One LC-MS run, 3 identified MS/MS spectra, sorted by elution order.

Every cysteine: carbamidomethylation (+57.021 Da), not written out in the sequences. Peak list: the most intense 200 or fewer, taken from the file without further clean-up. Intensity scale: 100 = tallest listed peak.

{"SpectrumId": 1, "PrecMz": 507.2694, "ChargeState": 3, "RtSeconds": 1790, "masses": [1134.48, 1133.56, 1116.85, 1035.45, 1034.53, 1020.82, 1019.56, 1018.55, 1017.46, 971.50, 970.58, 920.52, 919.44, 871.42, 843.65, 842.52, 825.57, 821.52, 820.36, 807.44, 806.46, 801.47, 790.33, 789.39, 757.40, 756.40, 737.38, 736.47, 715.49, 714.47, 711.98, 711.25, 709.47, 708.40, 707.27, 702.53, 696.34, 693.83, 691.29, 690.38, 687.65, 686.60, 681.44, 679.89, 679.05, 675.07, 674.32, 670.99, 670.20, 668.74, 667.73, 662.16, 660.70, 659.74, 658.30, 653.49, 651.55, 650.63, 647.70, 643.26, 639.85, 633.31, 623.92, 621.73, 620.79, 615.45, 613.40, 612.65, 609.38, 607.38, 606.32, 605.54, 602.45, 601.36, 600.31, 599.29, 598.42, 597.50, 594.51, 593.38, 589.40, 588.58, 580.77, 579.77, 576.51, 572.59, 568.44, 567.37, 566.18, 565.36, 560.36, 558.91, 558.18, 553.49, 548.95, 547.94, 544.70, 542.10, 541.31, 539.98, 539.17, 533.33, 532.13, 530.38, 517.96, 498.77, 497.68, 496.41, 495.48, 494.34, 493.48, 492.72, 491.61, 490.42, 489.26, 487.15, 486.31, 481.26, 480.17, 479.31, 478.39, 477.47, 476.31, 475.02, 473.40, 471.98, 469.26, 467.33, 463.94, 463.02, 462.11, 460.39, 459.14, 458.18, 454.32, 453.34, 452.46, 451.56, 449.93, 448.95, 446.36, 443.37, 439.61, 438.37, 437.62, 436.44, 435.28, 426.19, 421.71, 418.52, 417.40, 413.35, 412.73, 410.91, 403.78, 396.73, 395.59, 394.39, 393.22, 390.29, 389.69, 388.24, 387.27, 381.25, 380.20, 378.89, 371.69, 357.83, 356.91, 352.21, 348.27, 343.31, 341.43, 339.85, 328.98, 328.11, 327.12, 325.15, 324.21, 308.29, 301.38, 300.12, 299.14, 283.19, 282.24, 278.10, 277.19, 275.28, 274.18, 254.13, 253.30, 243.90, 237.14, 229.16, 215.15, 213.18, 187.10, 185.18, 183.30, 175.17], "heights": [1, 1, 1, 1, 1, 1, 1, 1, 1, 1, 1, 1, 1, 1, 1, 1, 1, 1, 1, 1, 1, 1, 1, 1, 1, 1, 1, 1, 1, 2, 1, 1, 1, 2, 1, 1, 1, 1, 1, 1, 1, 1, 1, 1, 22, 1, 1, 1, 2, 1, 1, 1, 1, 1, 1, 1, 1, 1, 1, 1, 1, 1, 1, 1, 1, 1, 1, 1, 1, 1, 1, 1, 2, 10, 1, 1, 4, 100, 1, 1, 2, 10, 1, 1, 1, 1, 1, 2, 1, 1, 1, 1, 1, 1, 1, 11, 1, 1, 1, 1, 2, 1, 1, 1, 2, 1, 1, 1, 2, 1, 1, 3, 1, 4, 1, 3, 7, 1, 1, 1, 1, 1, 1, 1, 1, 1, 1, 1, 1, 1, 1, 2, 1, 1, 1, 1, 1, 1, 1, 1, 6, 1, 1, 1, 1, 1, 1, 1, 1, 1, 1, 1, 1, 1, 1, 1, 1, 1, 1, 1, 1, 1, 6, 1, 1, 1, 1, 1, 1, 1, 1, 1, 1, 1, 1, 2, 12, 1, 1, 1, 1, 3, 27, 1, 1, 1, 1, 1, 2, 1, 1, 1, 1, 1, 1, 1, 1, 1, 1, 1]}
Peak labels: 387.27 (y3), 486.31 (y4), 601.36 (y5), 714.47 (y6), 490.42 (y8^2+), 547.94 (y9^2+), 597.50 (y10^2+), 679.05 (y11^2+), 327.12 (b2), 460.39 (b7^2+), 517.96 (b8^2+), 567.37 (b9^2+), 588.58 (y10-H2O^2+), 299.14 (a2), 388.24 (y3 M+1), 487.15 (y4 M+1), 602.45 (y5 M+1), 715.49 (y6 M+1)
Matches:
  YYVDHQLDVIVR (confidence 99%)

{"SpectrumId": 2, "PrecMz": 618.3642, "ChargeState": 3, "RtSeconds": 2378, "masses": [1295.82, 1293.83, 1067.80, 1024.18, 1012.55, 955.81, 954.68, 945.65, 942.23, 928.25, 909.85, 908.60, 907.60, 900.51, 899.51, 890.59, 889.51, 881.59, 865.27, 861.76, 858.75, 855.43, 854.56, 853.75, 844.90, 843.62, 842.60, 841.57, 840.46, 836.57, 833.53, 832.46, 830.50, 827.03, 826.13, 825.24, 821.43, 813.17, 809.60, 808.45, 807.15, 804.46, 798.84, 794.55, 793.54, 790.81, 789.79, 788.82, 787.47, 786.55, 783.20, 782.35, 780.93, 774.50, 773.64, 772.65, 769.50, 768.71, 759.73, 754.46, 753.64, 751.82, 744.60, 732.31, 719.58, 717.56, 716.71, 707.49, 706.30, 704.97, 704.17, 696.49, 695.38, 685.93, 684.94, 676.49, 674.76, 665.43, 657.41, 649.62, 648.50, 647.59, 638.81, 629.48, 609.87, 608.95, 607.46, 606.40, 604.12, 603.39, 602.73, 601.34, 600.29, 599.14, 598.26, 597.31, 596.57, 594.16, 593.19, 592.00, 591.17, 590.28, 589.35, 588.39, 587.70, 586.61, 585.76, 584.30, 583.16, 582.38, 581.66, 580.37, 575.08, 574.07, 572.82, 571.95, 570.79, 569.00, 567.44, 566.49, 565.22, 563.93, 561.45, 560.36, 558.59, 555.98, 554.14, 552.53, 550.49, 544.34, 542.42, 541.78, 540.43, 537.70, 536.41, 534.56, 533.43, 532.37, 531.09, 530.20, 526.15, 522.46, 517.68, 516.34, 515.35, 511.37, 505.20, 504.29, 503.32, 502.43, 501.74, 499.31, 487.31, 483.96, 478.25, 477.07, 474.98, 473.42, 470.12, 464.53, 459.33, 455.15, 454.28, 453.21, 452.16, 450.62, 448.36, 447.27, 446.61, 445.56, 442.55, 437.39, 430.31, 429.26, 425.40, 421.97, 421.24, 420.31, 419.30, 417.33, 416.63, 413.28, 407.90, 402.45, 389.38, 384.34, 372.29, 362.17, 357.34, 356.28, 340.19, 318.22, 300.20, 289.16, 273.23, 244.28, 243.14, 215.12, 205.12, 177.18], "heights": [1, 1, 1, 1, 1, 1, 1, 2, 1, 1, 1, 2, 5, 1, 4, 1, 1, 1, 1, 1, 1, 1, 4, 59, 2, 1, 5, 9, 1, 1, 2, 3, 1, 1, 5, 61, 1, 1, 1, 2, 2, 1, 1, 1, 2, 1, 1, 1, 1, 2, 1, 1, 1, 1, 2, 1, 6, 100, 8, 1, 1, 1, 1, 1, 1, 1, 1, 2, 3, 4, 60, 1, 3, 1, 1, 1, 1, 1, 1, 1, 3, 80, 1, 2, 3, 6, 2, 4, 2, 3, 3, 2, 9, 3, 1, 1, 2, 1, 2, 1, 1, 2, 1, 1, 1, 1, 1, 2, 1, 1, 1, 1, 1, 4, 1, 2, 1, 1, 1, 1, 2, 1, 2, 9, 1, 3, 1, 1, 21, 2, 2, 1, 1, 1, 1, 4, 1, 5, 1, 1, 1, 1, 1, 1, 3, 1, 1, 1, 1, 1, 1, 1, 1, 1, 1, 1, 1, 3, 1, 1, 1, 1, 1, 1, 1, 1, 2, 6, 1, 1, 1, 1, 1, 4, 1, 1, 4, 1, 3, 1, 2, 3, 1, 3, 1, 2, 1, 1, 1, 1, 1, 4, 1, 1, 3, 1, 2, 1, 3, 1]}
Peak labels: 841.57 (y8), 421.24 (y8^2+), 534.56 (y10^2+), 599.14 (y11^2+), 647.59 (y12^2+), 704.17 (y13^2+), 768.71 (y14^2+), 825.24 (y15^2+), 550.49 (y15^3+), 853.75 (y16^2+), 205.12 (b2), 318.22 (b3), 447.27 (b4), 560.36 (b5), 899.51 (b8), 429.26 (b4-H2O), 419.30 (a4), 532.37 (a5), 430.31 (b4-H2O M+1), 448.36 (b4 M+1), 561.45 (b5 M+1), 842.60 (y8 M+1), 900.51 (b8 M+1)
Matches:
  FGLELPELLPDKLAGIK (confidence 99%)

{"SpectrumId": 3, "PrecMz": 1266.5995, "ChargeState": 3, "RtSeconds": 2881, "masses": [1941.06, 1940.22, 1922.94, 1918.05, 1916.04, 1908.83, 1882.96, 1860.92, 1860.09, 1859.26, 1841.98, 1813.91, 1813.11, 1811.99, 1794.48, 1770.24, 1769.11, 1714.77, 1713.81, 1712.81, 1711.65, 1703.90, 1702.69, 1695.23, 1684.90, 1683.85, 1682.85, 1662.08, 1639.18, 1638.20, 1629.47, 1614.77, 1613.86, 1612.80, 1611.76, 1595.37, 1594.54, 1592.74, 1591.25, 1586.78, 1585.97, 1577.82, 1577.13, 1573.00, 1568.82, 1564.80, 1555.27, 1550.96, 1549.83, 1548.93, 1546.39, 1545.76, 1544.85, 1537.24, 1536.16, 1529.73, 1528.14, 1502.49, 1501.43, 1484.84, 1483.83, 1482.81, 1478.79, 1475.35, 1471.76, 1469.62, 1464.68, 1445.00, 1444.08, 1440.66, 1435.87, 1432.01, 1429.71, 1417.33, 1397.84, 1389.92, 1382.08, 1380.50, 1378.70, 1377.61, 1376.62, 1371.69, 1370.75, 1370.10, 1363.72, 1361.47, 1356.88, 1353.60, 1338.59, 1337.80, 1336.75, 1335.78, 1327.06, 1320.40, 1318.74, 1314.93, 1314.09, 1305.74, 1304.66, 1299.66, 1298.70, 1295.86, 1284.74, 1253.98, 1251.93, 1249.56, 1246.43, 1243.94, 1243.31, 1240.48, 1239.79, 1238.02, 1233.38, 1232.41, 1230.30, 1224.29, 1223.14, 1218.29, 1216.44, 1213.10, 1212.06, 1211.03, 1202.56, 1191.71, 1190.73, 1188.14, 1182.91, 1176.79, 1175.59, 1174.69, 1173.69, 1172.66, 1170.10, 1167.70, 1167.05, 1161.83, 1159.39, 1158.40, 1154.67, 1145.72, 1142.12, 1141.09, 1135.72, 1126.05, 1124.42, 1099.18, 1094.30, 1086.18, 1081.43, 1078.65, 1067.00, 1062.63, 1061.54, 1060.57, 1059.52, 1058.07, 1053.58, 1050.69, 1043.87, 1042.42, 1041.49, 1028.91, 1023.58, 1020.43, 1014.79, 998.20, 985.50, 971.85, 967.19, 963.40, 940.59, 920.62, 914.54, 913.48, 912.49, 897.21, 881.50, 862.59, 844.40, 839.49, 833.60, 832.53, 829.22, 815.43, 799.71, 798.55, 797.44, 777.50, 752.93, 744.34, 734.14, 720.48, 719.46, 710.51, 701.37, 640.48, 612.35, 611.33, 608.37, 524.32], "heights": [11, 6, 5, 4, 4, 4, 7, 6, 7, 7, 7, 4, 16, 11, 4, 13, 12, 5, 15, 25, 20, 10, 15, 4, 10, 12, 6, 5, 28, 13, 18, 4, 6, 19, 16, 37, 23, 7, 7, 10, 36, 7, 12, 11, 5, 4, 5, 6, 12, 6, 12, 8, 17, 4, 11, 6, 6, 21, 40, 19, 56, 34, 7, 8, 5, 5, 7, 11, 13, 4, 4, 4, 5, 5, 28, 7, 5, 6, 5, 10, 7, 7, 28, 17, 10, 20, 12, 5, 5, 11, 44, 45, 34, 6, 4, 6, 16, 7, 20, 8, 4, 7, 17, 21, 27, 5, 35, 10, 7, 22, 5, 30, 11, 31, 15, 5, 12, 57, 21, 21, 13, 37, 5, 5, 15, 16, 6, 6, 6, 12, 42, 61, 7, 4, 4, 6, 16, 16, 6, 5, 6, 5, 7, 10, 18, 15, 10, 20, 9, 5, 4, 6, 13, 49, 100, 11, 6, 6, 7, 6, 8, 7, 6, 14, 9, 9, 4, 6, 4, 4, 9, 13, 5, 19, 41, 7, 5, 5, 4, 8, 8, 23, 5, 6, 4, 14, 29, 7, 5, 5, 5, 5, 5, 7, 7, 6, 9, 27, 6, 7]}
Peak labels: 524.32 (y4), 611.33 (y5), 710.51 (y6), 797.44 (y7), 912.49 (y8), 1059.52 (y9), 1172.66 (y10), 1335.78 (y11), 1482.81 (y12), 1611.76 (y13), 1682.85 (y14), 1811.99 (y15), 1882.96 (y16), 1483.83 (y27^2+), 719.46 (b6), 832.53 (b7), 1190.73 (b11), 1548.93 (b15), 1916.04 (b18), 1094.30 (b21^2+), 1232.41 (b23^2+), 1444.08 (b26^2+), 1501.43 (b27^2+), 1544.85 (b28^2+), 1594.54 (b29^2+), 1638.20 (b30^2+), 1711.65 (b31^2+), 1769.11 (b32^2+), 1041.49 (y9-H2O), 1154.67 (y10-H2O), 1223.14 (b23-H2O^2+), 1304.66 (y23^2+ or b24-H2O^2+), 1361.47 (y24^2+ or b25-H2O^2+), 612.35 (y5 M+1), 798.55 (y7 M+1), 833.60 (b7 M+1), 913.48 (y8 M+1), 1042.42 (y9-H2O M+1), 1060.57 (y9 M+1), 1173.69 (y10 M+1), 1191.71 (b11 M+1), 1336.75 (y11 M+1), 1612.80 (y13 M+1)
Matches:
  KAENYLISTGIADTAYFGAEAEFYIFDSVSFDSR (confidence 99%)

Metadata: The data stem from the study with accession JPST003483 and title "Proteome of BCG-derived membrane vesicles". Taxonomy: Mycobacterium tuberculosis variant bovis BCG. The proteomes of membrane vesicles (extracellular vesicles) from Mycobacterium bovis BCG were compared between two culture conditions: static culture in Sauton's medium, used for vaccine production, and planktonic culture in Mueller-Hinton II broth. Two samples came from each condition. Sample details: strain: BCG; material: membrane vesicles; extract: SDS-PAGE in-gel tryptic digest. Cleaved with trypsin. The measurements were made on LTQ Orbitrap Velos Pro. Fragments were measured at unit resolution, so match them within 0.5 m/z.